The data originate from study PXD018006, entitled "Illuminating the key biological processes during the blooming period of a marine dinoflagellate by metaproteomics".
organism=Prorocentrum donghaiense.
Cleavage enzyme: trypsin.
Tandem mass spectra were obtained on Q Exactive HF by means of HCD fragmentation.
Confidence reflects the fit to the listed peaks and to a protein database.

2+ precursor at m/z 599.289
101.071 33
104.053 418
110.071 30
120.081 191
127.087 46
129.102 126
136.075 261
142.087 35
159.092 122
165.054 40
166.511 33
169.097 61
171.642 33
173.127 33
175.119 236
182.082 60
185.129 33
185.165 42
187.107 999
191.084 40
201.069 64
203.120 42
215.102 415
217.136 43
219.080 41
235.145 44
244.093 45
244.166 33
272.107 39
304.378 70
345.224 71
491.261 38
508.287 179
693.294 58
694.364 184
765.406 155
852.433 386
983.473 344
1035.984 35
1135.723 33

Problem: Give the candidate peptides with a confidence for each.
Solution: DVMSAWYGIR (0.99)

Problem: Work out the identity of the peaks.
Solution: imm. M at 104.053; imm. Y at 136.075; imm. W at 159.092; y1 at 175.119; a2 at 187.107; int MS-CO at 191.084; int MS-H2O at 201.069; b2 at 215.102; int MS at 219.080; y3 at 345.224; y4-NH3 at 491.261; y4 at 508.287; y5 at 694.364; y6 at 765.406; y7 at 852.433; y8 at 983.473

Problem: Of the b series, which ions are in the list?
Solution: b2.